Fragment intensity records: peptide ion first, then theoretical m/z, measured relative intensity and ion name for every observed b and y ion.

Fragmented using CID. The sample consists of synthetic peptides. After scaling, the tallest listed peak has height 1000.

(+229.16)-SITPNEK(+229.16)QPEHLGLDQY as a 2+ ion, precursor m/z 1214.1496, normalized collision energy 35
1059.58   1000 = b15²⁺
1123.61   340 = b16²⁺
917.02   310 = b12²⁺
1356.79   280 = b8
860.48   260 = b11²⁺
945.53   160 = b13²⁺
1071.51   140 = y9
1896.97   110 = y14
845.42   100 = y7
1582.88   100 = b10
531.33   90 = b3
871.47   90 = b6
1556.83   70 = y11
1002.07   60 = b14²⁺
742.43   50 = b5
791.95   50 = b10²⁺
430.29   40 = b2
948.99   40 = y14²⁺
1719.94   40 = b11
678.90   30 = b8²⁺
999.51   30 = y15²⁺
1228.73   30 = b7
487.73   20 = y8²⁺
843.44   20 = y12²⁺
1998.01   20 = y15
708.36   10 = y6
974.46   10 = y8
1685.87   10 = y12

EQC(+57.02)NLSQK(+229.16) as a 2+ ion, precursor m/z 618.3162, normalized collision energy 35
591.37   1000 = y3
376.28   410 = y1
504.33   320 = y2
489.77   200 = y6²⁺
704.45   110 = y4
818.49   110 = y5
645.27   100 = b5
978.52   70 = y6
860.36   40 = b7
258.11   20 = b2
532.18   20 = b4
732.30   20 = b6
418.14   10 = b3
553.79   10 = y7²⁺
1106.58   10 = y7

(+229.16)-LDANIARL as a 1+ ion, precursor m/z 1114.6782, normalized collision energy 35
657.40   1000 = y6
983.58   220 = b7
643.36   150 = b4
756.45   150 = b5
827.48   130 = b6
458.28   80 = b2
772.43   60 = y7
529.32   30 = b3
586.37   20 = y5
472.32   10 = y4

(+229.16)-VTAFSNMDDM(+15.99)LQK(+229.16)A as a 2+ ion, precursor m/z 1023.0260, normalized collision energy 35
978.50   1000 = b13²⁺
1095.53   800 = b8
1210.56   800 = b9
501.32   400 = b3
648.39   400 = b4
772.87   400 = y11²⁺
835.49   400 = y5
950.52   400 = y6
980.51   400 = b7
430.29   200 = b2
447.31   200 = y2
735.42   200 = b5
849.47   200 = b6
1397.66   200 = y10

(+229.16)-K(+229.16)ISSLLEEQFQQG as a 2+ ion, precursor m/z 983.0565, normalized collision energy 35
881.51   1000 = b11²⁺
945.54   880 = b12²⁺
743.95   640 = b9²⁺
817.48   440 = b10²⁺
1229.79   180 = b7
1100.74   170 = b6
1358.83   150 = b8
1486.89   140 = b9
679.92   100 = b8²⁺
1633.96   100 = b10
587.43   80 = b1
615.40   70 = b7²⁺
700.51   70 = b2
874.58   70 = b4
550.88   50 = b6²⁺
787.54   40 = b3
987.66   40 = b5
607.28   20 = y5
865.37   20 = y7
1762.02   20 = b11
332.16   10 = y3
479.22   10 = y4
736.33   10 = y6

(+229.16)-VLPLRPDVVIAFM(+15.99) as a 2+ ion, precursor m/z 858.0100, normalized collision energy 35
701.95   1000 = b11²⁺
775.49   890 = b12²⁺
666.43   380 = b10²⁺
1273.70   200 = y11
1331.86   200 = b10
510.82   160 = b7²⁺
1402.90   150 = b11
609.89   140 = b9²⁺
329.24   120 = b1
1218.78   120 = b9
1386.78   120 = y12
442.32   110 = b2
1020.64   100 = b7
652.46   80 = b4
808.56   70 = b5
313.12   50 = y2
560.36   50 = b8²⁺
1119.71   50 = b8
384.16   40 = y3
1549.97   30 = b12
497.24   20 = y4
810.41   20 = y7
693.89   10 = y12²⁺
907.46   10 = y8
1063.56   10 = y9

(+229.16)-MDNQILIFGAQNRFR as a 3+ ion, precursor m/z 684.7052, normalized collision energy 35
788.94   1000 = y13²⁺
831.42   770 = b5
718.34   600 = b4
939.50   400 = b14²⁺
944.51   380 = b6
865.96   300 = b13²⁺
476.24   290 = b2
846.45   220 = y14²⁺
1057.59   140 = b7
361.21   100 = b1
848.45   100 = y7
995.52   100 = y8
1204.66   100 = b8
498.26   80 = y8²⁺
322.19   60 = y2
554.80   60 = y9²⁺
590.28   60 = b3
611.35   60 = y10²⁺
720.39   60 = y5
424.73   40 = y7²⁺
667.89   40 = y11²⁺
731.92   40 = y12²⁺
1108.60   40 = y9
791.43   30 = y6
360.70   20 = y5²⁺
396.22   20 = y6²⁺
478.29   20 = y3
592.33   20 = y4
1221.69   20 = y10
296.67   10 = y4²⁺

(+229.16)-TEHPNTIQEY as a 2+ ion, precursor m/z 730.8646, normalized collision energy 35
640.33   1000 = b9²⁺
575.81   690 = b8²⁺
597.32   440 = b3
1022.55   350 = b7
864.41   240 = y7
455.24   80 = b6²⁺
511.78   80 = b7²⁺
808.42   70 = b5
439.18   60 = y3
909.46   60 = b6
460.26   50 = b2
404.71   40 = b5²⁺
1150.61   30 = b8
552.27   20 = y4
653.31   20 = y5
694.37   10 = b4
1001.47   10 = y8

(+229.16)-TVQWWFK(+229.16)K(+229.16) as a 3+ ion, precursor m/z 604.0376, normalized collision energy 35
376.28   1000 = y1
740.45   790 = y7²⁺
690.91   610 = y6²⁺
533.84   579 = y4²⁺
558.34   505 = b3
626.88   463 = y5²⁺
440.80   432 = y3²⁺
744.42   358 = b4
717.92   337 = b7²⁺
733.53   326 = y2
430.29   263 = b2
880.60   263 = y3
331.22   253 = b1
930.50   158 = b5
367.27   137 = y2²⁺
1066.68   116 = y4
1077.57   84 = b6
188.64   53 = y1²⁺
1252.76   53 = y5
1479.89   11 = y7

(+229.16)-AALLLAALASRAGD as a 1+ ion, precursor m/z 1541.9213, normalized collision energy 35
853.57   1000 = b7
782.53   840 = b6
711.50   660 = b5
966.65   580 = b8
598.41   520 = b4
1408.88   500 = b13
1037.69   410 = b9
1280.83   340 = b11
485.33   280 = b3
1351.86   100 = b12
1124.72   90 = b10
944.52   50 = y10
1170.68   50 = y12
1241.72   50 = y13
831.43   40 = y9
1057.60   40 = y11
760.39   30 = y8
576.27   20 = y6
689.36   20 = y7